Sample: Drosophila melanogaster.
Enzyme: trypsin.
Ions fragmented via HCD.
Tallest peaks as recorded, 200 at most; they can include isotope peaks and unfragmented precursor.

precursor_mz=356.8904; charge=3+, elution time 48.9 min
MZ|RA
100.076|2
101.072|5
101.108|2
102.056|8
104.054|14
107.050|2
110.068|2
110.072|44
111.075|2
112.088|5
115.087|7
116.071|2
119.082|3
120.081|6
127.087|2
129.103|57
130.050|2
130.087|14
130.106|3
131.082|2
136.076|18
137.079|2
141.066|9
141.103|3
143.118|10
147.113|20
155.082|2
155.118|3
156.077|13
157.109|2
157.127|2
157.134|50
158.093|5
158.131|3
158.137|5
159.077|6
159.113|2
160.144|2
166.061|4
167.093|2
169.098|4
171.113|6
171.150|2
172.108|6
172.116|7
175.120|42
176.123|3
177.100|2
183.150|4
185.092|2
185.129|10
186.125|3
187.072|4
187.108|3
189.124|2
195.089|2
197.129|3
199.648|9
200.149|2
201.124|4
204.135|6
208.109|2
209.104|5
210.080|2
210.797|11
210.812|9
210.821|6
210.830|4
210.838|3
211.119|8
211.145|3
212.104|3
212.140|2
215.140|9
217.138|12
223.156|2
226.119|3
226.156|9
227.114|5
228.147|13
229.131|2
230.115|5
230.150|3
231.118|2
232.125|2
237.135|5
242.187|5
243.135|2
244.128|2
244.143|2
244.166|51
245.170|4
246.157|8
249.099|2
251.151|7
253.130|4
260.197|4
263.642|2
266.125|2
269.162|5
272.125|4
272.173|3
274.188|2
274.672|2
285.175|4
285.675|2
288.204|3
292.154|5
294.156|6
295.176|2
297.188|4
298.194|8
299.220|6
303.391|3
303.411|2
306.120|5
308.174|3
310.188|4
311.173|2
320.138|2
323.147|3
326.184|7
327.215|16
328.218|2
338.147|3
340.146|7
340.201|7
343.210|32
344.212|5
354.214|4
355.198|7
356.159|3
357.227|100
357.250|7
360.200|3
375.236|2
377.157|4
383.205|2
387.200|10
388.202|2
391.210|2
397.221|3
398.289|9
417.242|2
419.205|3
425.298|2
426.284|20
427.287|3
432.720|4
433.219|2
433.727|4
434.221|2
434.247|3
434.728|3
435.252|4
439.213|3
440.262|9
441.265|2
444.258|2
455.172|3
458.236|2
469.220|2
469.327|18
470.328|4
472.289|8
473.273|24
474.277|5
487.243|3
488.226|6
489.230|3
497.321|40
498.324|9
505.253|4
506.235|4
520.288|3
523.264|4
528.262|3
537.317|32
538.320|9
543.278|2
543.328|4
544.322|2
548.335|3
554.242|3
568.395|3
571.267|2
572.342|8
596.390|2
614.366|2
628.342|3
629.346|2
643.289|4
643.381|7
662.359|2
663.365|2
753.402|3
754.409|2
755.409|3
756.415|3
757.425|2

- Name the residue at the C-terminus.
  Lysine (K).

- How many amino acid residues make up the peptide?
  Length: 10 residues.

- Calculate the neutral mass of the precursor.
  Computed: 1067.649 Da. Method: (m/z − 1.00728) × 3.

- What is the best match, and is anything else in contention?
  ARVVAVTQPK
Confidence: firm
Lower-ranked matches: nothing close

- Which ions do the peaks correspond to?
  129.103 = y1-H2O; 244.166 = y2; 497.321 = b5; 473.273 = y4; 147.113 = y1; 426.284 = b4; 469.327 = a5; 327.215 = b3; 130.087 = y1-NH3; 228.147 = b2; 398.289 = a4; 226.156 = y2-H2O; 498.324 = b5 iso1; 211.119 = b2-NH3; 572.342 = y5; 643.381 = y6; 355.198 = y3-NH3; 299.220 = a3; 112.088 = immonium R-NH3; 101.072 = immonium Q; 474.277 = y4 iso1; 245.170 = y2 iso1; 470.328 = a5 iso1; 354.214 = y3-H2O; 310.188 = b3-NH3; 427.287 = b4 iso1; 568.395 = a6; 130.106 = y1-H2O iso1; 101.108 = immonium K; 596.390 = b6; 328.218 = b3 iso1

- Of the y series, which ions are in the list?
  y1, y2, y4, y5 and y6.